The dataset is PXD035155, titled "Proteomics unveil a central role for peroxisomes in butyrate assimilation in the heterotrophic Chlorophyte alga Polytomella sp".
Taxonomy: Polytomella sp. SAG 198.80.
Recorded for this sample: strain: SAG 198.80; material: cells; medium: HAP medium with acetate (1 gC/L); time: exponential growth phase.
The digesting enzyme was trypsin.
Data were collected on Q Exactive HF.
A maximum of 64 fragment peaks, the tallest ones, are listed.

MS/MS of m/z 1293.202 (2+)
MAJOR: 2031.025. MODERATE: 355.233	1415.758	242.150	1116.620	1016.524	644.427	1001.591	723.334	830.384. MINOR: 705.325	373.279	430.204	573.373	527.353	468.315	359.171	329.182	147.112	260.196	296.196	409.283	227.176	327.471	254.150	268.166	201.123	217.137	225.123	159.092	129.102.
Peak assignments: 147.112 [y1 +K]; 260.196 [y2 +I]; 373.279 [y3 +L]; 644.427 [y6 +ATV]; 1001.591 [y9 +IED]; 1116.620 [y10 +D]; 1415.758 [y13 +NGK]; 2031.025 [y18]; 242.150 [b2 +LQ]; 355.233 [b3 +L]; 468.315 [b4 +L]; 129.102 [y1-H2O]; 225.123 [b2-NH3]; 201.123 [int(LS)]; 227.176 [int(LL)]; 359.171 [int(PFN)]; 430.204 [int(PFNA)]; 159.092 [imm W]
Peptide call: LQLLSPFNAWNGKDIEDATVLIK (prob. 99%)
Theoretical neutral mass: 2584.3901 Da
Matched intensity: 78%
Backbone bonds with an ion: 11 of 22
Neutral mass: 2584.389 Da